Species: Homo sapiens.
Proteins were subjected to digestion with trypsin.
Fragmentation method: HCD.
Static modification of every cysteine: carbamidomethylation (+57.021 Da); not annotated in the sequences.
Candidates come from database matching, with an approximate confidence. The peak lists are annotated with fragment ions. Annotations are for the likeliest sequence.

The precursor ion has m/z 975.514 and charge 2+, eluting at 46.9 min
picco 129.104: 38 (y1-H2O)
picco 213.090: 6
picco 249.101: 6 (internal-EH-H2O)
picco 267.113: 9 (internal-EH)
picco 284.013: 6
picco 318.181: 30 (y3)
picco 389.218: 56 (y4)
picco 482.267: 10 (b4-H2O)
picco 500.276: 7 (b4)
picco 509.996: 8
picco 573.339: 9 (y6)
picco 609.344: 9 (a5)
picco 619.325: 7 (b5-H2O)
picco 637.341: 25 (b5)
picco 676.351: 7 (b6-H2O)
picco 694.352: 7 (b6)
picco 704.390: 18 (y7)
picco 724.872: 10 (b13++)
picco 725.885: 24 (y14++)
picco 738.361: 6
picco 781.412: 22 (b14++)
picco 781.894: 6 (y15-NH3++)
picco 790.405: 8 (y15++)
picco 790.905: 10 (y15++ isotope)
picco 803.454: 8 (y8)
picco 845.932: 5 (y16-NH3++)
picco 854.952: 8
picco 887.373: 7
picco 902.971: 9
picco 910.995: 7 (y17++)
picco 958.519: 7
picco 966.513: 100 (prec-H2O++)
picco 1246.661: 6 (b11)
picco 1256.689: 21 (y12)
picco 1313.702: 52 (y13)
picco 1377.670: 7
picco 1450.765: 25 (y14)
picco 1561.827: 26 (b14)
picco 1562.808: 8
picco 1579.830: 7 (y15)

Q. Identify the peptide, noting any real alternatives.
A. {"ELKEHGPENIVMAIAGNK": 0.99}

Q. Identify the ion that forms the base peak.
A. m/z 966.513: prec-H2O++, the whole peptide after loss of water.